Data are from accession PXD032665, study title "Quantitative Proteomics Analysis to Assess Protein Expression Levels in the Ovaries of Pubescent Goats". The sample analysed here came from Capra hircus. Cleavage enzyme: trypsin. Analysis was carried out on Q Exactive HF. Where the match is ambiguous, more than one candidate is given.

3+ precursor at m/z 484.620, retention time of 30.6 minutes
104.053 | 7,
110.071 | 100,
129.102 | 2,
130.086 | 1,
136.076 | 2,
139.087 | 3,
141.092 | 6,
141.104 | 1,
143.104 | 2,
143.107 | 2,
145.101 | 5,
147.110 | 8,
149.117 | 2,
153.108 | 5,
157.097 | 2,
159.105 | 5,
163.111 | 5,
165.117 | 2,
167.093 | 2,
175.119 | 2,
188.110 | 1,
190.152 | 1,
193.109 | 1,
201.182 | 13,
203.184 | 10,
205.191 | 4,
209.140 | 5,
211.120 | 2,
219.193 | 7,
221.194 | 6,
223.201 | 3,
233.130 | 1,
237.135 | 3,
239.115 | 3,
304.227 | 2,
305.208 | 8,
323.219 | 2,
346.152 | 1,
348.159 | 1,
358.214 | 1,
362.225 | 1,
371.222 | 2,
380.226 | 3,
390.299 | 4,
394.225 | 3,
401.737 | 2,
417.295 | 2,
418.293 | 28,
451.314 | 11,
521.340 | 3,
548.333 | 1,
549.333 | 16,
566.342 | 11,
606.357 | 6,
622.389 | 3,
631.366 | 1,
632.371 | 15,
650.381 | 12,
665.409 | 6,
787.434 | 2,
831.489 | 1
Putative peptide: [+304.2054]-LMTHVDK[+304.2054]
Confidence: 99%
Mods: an iTRAQ 8-plex tag on the N-terminus and an iTRAQ 8-plex tag on K7
Theoretical neutral mass: 1450.8427 Da
Share of listed intensity explained: 65%
Backbone bonds with an ion: 6 of 6
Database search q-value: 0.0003
Precursor neutral mass: 1450.838 Da
Peaks accounted for: immonium M (104.05), immonium H (110.07), internal HV-28 (209.14), internal HV (237.14), internal TH (239.12), whole tag (305.21), a1 (390.30), b4^2 (394.23), y4^2 (401.74), b1 (418.29), y1 (451.31), a2 (521.34), y2-18 (548.33), b2 (549.33), y2 (566.34), a3 (622.39), b3-18 (632.37), b3 (650.38), y3 (665.41), b4 (787.43)